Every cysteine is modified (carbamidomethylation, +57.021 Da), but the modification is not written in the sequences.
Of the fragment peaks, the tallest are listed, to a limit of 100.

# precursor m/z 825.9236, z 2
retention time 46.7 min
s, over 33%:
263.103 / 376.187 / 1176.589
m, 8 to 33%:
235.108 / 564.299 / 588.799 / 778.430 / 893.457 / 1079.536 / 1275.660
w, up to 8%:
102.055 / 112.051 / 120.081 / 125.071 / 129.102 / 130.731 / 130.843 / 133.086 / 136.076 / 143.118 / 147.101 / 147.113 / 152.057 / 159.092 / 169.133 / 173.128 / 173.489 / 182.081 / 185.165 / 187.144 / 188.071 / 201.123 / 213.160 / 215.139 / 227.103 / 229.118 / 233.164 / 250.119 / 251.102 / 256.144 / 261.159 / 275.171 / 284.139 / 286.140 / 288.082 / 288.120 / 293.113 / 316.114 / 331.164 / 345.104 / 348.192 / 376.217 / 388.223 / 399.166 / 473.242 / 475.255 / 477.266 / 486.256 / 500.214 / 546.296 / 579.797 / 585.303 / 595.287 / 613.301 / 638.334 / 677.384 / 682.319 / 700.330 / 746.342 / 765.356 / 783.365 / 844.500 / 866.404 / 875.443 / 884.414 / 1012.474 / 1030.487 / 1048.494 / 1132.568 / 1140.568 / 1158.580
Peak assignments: Imm-F at 120.081, y1-H2O at 129.102, y1 at 147.113, Imm-W at 159.092, internal LS-CO at 173.128, internal IV-CO at 185.165, internal TL-CO at 187.144, internal LS at 201.123, internal IV at 213.160, internal TL at 215.139, internal FI-CO at 233.164, a2 at 235.108, internal PW-CO at 256.144, internal FI at 261.159, b2 at 263.103, y2 at 275.171, internal PW at 284.139, a3 at 348.192, b3 at 376.187, y3 at 376.217, internal PWD at 399.166, b4 at 475.255, y4 at 477.266, internal PWDT at 500.214, y5 at 564.299, y10-H2O++ at 579.797, y10++ at 588.799, internal PWDTL at 613.301, y11++ at 638.334, y6 at 677.384, internal PWDTLS at 700.330, y7 at 778.430, y8-H2O at 875.443, y8 at 893.457, y9 at 1079.536, y10-H2O at 1158.580, y10 at 1176.589, y11 at 1275.660
Assignment: DFIVPWDTLSTTQK (confident, 99%)
Molecular formula: C76H115N17O24; Theoretical neutral mass: 1649.8301 Da; Precursor error: +1.5 ppm; Matched intensity: 84%; Backbone bonds with an ion: 12 of 13; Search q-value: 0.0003; Protein match: Metalloproteinase inhibitor 2 (TIMP2, P16035); Location: 128-141; Taxon: Homo sapiens; Observed mass: 1649.833 Da; Stretches of unproven order: D1-F2

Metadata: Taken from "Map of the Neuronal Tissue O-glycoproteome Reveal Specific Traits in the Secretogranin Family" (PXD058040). Origin (species): Homo sapiens. Protein digestion was performed with trypsin. Peptides were fragmented with HCD and the spectra were recorded on Orbitrap Fusion.